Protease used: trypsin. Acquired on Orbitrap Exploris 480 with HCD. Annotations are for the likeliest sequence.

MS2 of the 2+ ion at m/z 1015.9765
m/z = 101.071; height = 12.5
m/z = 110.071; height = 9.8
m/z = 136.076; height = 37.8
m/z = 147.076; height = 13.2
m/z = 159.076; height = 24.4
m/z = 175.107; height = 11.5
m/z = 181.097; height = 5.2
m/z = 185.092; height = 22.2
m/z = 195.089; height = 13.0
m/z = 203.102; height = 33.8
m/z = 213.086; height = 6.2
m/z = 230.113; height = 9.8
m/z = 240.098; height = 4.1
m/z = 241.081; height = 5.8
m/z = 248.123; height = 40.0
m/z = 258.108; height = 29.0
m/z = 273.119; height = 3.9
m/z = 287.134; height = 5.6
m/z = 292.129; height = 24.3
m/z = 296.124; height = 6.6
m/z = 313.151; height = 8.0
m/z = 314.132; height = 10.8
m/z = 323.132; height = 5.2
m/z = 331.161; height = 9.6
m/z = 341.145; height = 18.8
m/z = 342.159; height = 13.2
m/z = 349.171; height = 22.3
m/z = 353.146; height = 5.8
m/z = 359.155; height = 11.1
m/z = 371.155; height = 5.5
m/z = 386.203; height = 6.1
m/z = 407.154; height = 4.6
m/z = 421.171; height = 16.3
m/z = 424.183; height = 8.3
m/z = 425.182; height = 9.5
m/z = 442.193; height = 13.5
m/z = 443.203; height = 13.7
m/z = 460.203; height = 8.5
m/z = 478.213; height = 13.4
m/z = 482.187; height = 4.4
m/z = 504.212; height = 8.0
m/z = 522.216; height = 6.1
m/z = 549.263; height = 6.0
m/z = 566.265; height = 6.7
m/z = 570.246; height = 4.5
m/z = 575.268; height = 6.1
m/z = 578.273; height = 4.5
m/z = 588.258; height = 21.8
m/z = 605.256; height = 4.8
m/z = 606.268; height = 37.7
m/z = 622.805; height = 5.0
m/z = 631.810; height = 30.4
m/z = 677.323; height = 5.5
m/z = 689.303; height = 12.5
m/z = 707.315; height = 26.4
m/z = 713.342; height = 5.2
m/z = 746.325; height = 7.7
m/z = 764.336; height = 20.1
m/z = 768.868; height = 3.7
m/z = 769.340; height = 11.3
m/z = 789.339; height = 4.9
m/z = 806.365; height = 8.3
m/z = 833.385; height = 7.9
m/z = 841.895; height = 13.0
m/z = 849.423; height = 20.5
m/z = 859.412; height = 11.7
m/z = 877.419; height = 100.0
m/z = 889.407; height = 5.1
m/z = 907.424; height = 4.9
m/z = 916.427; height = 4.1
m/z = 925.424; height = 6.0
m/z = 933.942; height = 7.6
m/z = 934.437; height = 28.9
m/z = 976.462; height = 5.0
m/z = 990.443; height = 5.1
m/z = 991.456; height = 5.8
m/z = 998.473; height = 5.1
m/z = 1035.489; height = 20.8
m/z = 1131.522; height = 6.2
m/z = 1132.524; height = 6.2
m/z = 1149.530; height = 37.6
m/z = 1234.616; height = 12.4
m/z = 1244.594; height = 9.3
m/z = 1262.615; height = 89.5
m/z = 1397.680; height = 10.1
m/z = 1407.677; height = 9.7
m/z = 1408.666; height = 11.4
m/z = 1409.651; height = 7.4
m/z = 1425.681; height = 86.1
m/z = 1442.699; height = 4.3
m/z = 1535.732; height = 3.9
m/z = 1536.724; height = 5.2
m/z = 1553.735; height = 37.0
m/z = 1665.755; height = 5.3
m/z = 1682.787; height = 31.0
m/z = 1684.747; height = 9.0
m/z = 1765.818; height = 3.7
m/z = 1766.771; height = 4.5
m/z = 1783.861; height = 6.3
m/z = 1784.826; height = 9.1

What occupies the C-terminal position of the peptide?
Residue: alanine (A).

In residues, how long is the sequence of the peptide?
It contains 19 residues.

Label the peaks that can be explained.
147.08 -> y2 +GA, 248.12 -> y3 +T, 349.17 -> y4 +T, 478.21 -> y5 +E, 769.34 -> y7 +YQ, 195.09 -> b2 +HG, 342.16 -> b3 +F, 443.20 -> b4 +T, 606.27 -> b5 +Y, 707.32 -> b6 +T, 764.34 -> b7 +G, 877.42 -> b8 +I, 934.44 -> b9 +G, 1035.49 -> b10 +T, 1149.53 -> b11 +N, 575.27 -> b11²⁺, 1262.62 -> b12 +L, 631.81 -> b12²⁺, 1425.68 -> b13 +Y, 713.34 -> b13²⁺, 1553.74 -> b14 +Q, 1682.79 -> b15 +E, 841.90 -> b15²⁺, 230.11 -> y3-H2O, 331.16 -> y4-H2O, 460.20 -> y5-H2O, 588.26 -> b5-H2O, 689.30 -> b6-H2O, 746.33 -> b7-H2O, 859.41 -> b8-H2O, 916.43 -> b9-H2O, 1131.52 -> b11-H2O, 566.27 -> b11-H2O²⁺, 1244.59 -> b12-H2O, 622.81 -> b12-H2O²⁺, 1407.68 -> b13-H2O, 1535.73 -> b14-H2O, 1665.76 -> b15-NH3, 833.39 -> b15-NH3²⁺, 1765.82 -> b16-H2O, 933.94 -> b17-H2O²⁺, 578.27 -> a5, 849.42 -> a8, 1234.62 -> a12, 1397.68 -> a13, 159.08 -> int(TG), 175.11 -> int(TT-CO), 185.09 -> int(TT-H2O), 203.10 -> int(TT), 240.10 -> int(QE-H2O), 258.11 -> int(QE), 273.12 -> int(GTN), 292.13 -> int(YQ), 341.15 -> int(QET-H2O), 359.16 -> int(QET), 386.20 -> int(IGTN), 421.17 -> int(YQE), 522.22 -> int(YQET), 101.07 -> imm(Q), 110.07 -> imm(H), 136.08 -> imm(Y), 1132.52 -> b11-H2O M+1, 1536.72 -> b14-H2O M+1

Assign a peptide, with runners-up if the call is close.
1. HGFTYTGIGTNLYQETTGA (0.99)

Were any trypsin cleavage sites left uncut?
None were missed.

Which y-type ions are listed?
y2, y3, y4, y5 and y7.

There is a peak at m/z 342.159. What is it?
Ion: b3. m/z: 342.159. Corresponds to the first 3 residues (HGF), charge 1+.